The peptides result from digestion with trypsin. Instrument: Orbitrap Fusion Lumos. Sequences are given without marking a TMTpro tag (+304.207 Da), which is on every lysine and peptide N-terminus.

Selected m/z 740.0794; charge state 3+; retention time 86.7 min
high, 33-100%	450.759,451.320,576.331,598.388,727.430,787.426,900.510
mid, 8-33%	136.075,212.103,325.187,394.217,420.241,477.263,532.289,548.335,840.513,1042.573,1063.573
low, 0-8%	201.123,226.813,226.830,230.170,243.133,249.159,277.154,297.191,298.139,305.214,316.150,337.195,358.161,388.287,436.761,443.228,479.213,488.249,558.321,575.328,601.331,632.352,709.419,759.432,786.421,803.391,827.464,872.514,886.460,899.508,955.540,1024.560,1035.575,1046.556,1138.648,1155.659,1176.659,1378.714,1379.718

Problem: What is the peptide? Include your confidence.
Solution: N(+0.98)GVPNLYLSDLEFK
Certainty: 0.99
Could also be: nothing close

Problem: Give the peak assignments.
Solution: 451.320: y1, 598.388: y2, 727.430: y3, 840.513: y4, 955.540: y5, 1042.573: y6, 1155.659: y7, 420.241: b1, 477.263: b2, 576.331: b3, 787.426: b5, 900.510: b6, 1063.573: b7, 1176.659: b8, 1378.714: b10, 709.419: y3-H2O, 1024.560: y6-H2O, 558.321: b3-H2O, 1046.556: b7-NH3, 548.335: a3, 759.432: a5, 872.514: a6, 1035.575: a7, 201.123: int LS, 212.103: int PN, 243.133: int LE, 249.159: int LY-CO, 277.154: int LY, 298.139: int LSD-H2O, 316.150: int LSD, 325.187: int PNL, 358.161: int DLE, 479.213: int YLSD, 488.249: int PNLY, 601.331: int PNLYL, 136.075: immonium Y, 305.214: whole tag, 1379.718: b10 iso1

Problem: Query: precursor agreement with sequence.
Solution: The m/z calculates to 740.0799, so the error is -0.7 ppm.